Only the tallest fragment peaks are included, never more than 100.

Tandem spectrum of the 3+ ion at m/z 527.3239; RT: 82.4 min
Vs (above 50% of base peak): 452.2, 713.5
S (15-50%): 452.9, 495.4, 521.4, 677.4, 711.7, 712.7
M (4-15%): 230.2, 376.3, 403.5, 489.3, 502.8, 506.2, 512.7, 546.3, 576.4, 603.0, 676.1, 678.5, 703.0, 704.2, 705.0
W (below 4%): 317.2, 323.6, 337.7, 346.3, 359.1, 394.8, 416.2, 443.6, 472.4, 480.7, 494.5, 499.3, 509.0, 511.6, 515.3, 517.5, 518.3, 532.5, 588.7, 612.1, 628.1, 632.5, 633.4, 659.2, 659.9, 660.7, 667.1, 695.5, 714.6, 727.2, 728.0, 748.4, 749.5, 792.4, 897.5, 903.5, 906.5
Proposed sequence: (+229.16)-SK(+229.16)NDTSLK(+229.16)
Confidence in the match: 0.99
Also possible: none found
Modifications: a TMT 6/10/11-plex tag on the N-terminus, a TMT 6/10/11-plex tag on K2 and a TMT 6/10/11-plex tag on K8 | Error: -3.2 ppm | Bonds covered: 6 of 7 | Source protein: Fatty acid synthase (Fasn, P12785) | Order not fixed by the main ion series: K2-N3
Fragment annotation: 376.3: y1, 394.8: b3++, 452.2: b4++, 489.3: y2, 502.8: b5++, 521.4: precursor-H2O+++, 546.3: b6++, 576.4: y3, 603.0: b7++, 632.5: y7++, 677.4: y4, 678.5: y4 isotope

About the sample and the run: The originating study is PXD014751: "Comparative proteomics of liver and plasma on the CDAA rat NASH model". The sample was taken from Rattus norvegicus. The sample: strain: Han Wistar (RjHan:WI); time: 12 weeks on diet; diet: CDAA and CSAA animals mixed in one TMT plex. Digest: trypsin. Acquisition details: instrument Orbitrap Fusion Lumos, fragmentation CID. MS2 resolution: low (0.5 m/z tolerance).